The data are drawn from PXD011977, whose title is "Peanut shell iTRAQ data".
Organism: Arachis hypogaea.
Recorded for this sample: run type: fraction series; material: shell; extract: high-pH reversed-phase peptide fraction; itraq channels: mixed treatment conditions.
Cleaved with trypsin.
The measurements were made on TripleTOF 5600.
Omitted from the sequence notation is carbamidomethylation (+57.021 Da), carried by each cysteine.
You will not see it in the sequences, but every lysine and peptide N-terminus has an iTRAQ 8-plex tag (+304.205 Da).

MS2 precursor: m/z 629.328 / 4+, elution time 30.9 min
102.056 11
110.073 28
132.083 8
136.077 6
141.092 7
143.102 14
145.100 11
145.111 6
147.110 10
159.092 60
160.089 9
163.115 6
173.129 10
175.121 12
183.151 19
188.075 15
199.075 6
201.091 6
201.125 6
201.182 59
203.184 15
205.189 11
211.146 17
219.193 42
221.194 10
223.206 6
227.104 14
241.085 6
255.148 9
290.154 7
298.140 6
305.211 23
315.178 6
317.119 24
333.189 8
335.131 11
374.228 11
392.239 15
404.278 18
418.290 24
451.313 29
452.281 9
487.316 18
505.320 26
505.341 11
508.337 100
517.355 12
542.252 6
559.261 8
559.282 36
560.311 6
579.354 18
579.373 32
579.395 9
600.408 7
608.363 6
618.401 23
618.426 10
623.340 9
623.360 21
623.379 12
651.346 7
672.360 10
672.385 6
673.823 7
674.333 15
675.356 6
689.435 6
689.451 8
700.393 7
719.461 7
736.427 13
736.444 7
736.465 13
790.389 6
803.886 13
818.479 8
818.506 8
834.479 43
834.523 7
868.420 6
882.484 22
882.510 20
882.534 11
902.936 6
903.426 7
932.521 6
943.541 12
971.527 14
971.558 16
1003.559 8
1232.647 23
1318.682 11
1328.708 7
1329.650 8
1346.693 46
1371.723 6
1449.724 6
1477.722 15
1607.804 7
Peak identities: imm H = 110.073; tag ion = 305.211; b(1) = 392.239; y(1) = 451.313; b(2)-18 = 487.316; b(2) = 505.320; y(2) = 508.337; y(3) = 579.373; b(3)-18 = 600.408; b(3) = 618.401; b(4) = 719.461; b(11)^2 = 803.886; b(5) = 834.479; b(12)^2 = 868.420; b(13)-18^2 = 902.936; b(13)-17^2 = 903.426; a(6) = 943.541; b(6) = 971.558; b(8) = 1232.647; b(9)-18 = 1328.708; b(9)-17 = 1329.650; b(9) = 1346.693; a(10) = 1449.724; b(10) = 1477.722
Assignment: SLLTDHFNNMEESLAGK
Confidence: 99%
Mods: only the fixed ones
Theoretical neutral mass: 2513.3045 Da
Matched intensity: 36%
Backbone bonds with an ion: 14 of 16
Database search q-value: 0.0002
Protein's organism: Arachis hypogaea
Order not fixed by the main ion series: F7-N8, S13-L14